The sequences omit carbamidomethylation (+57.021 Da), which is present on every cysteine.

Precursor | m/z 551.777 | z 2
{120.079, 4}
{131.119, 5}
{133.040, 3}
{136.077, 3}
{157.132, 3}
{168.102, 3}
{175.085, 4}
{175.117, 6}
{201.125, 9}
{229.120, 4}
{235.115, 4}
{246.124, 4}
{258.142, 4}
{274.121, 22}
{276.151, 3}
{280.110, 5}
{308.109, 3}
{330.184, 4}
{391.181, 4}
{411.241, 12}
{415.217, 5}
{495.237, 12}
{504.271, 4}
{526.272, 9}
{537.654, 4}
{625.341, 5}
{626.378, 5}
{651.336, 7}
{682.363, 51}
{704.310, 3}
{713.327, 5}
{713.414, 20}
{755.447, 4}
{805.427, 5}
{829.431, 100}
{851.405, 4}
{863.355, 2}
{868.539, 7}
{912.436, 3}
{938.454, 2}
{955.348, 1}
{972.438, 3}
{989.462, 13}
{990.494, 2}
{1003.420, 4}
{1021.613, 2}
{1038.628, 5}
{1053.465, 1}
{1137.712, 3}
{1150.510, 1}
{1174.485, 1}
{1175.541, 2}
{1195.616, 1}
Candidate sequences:
#1 LCFGVDVHR (very strong)
Mods: only the fixed ones | Elemental formula: C48H75N15O13S | Matched intensity: 60%
Peak annotations:
| m/z | ion |
|---|---|
| 120.079 | imm. F |
| 175.117 | y1 |
| 246.124 | a2 |
| 274.121 | b2 |
| 411.241 | y3 |
| 415.217 | y7 2+ |
| 495.237 | y8 2+ |
| 526.272 | y4 |
| 625.341 | y5 |
| 682.363 | y6 |
| 829.431 | y7 |
| 972.438 | y8-NH3 |
| 989.462 | y8 |

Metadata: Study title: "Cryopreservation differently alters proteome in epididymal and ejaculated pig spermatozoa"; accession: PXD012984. Sample source (organism): Sus scrofa domesticus. The sample: material: spermatozoa. Proteolysis was carried out with trypsin. MS instrument: TripleTOF 5600.